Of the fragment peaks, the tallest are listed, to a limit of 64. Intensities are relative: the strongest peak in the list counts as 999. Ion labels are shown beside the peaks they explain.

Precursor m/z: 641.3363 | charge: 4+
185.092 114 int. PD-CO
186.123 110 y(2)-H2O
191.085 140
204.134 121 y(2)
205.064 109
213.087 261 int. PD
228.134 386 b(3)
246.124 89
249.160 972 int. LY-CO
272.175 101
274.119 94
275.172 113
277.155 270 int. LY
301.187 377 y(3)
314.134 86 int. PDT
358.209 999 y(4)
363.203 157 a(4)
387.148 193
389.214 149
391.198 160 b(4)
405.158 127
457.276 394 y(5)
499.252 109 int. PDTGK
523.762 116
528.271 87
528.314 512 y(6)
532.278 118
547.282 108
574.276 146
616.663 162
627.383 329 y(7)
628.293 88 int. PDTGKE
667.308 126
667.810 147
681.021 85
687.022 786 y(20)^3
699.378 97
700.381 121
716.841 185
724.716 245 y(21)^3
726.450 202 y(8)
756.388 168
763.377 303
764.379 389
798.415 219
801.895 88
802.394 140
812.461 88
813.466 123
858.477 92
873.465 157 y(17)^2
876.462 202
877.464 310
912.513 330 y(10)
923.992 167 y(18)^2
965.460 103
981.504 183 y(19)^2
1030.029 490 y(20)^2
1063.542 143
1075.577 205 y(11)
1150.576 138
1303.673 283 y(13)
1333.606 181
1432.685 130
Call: GGLYIPDTGKEKPMYGEVVAVGPGK
Chance of being right: 0.99
Modified residues: none | Molecular formula: C116H184N28O35S | Calculated mass: 2561.3200 Da | Error: -1.5 ppm | Bonds covered: 16 of 24 | From protein: Co-chaperonin GroES (groES, Q8KF03) | Taxon: Chlorobaculum tepidum

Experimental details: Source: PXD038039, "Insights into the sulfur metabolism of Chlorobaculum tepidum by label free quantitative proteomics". The sample analysed here came from Chlorobaculum tepidum TLS. Experimental condition: material: whole cell lysate; time: 40 hours post incubation. Proteolysis: trypsin. MS2 fragmentation method: HCD.